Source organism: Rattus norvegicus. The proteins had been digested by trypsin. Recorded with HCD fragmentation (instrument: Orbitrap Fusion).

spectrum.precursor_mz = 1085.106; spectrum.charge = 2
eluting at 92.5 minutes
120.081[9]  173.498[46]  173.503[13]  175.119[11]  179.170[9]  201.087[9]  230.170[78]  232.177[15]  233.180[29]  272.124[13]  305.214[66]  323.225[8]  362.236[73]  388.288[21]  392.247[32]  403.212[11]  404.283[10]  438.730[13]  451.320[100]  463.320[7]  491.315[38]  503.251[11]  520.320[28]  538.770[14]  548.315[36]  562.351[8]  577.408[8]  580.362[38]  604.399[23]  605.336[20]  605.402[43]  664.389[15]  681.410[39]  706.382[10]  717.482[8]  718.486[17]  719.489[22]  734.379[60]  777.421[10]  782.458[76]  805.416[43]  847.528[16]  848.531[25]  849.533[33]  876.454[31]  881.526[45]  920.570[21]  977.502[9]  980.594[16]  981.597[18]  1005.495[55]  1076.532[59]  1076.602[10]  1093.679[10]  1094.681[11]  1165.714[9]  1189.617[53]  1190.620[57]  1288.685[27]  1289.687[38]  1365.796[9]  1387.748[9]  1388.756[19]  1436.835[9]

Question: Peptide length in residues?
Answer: It contains 15 residues.

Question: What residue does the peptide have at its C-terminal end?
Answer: Lysine (K).

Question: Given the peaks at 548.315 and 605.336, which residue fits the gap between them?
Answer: The interval measures 57.021 and matches glycine (G), residue mass 57.021.

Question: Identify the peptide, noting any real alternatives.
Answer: {"(tmtpro)-GWGEAAEALVVTTEK(tmtpro)": "confident"}

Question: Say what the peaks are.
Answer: 201.087 -> internal EA, 272.124 -> internal EAA, 305.214 -> tag ion, 362.236 -> b1, 451.320 -> y1, 520.320 -> a2, 548.315 -> b2, 562.351 -> y2-H2O, 580.362 -> y2, 605.336 -> b3, 664.389 -> y3-NH3, 681.410 -> y3, 706.382 -> a4, 734.379 -> b4, 777.421 -> a5, 782.458 -> y4, 805.416 -> b5, 876.454 -> b6, 881.526 -> y5, 977.502 -> a7, 980.594 -> y6, 981.597 -> y6 iso1, 1005.495 -> b7, 1076.532 -> b8, 1076.602 -> precursor-NH3++, 1093.679 -> y7, 1094.681 -> y7 iso1, 1189.617 -> b9, 1190.620 -> b9 iso1, 1288.685 -> b10, 1289.687 -> b10 iso1, 1387.748 -> b11

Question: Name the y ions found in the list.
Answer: y1, y2, y3, y4, y5, y6 and y7.

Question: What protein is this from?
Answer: Sidekick cell adhesion molecule 2 (Sdk2, A0A0G2K999), residues 1385 to 1399.

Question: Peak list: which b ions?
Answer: b1, b2, b3, b4, b5, b6, b7, b8, b9, b10 and b11.

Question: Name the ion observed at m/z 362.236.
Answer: At m/z 362.236: b1, corresponding to the first residue (G), charge 1+.